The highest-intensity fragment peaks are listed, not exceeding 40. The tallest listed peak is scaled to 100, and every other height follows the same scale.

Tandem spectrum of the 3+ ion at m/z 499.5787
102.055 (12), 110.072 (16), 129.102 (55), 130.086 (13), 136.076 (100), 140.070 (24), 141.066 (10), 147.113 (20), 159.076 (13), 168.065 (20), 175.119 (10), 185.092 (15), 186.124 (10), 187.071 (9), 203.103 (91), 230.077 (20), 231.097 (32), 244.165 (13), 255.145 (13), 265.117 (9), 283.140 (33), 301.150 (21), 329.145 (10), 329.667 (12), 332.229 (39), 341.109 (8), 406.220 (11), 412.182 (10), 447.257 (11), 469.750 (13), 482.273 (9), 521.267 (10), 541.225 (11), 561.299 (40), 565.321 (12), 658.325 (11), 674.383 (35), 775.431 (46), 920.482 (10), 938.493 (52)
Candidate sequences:
* TEGDGVYTLNDK[Carbamidomethyl]K	very likely, 90%
Monoisotopic mass: 1495.7155 Da; Precursor mass error: -0.8 ppm; Explained intensity: 73%; Backbone bonds with an ion: 8 of 12; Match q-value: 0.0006; Residues whose order the peaks leave open: T1-E2, G3-V6
Ion assignments: y1 at 147.113, y2 at 332.229, y3 at 447.257, y4 at 561.299, y5 at 674.383, y6 at 775.431, y7 at 938.493, y7^2 at 469.750, b2 at 231.097, y1-18 at 129.102, y1-17 at 130.086, y7-18 at 920.482, b6-18 at 541.225, a2 at 203.103, internal EG-28 at 159.076, internal EG at 187.071, internal ND at 230.077, internal YT at 265.117, internal DK[Carbamidomethyl] at 301.150, internal GDGV at 329.145, E immonium at 102.055, Y immonium at 136.076

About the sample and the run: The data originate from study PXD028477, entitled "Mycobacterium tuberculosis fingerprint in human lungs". Species in the dataset: Homo sapiens and Mycobacterium tuberculosis H37Rv. Sample details: material: exhaled breath condensate; extract: total protein, trypsin digest. Protease for the digest: trypsin. The peptides were measured on Q Exactive HF-X.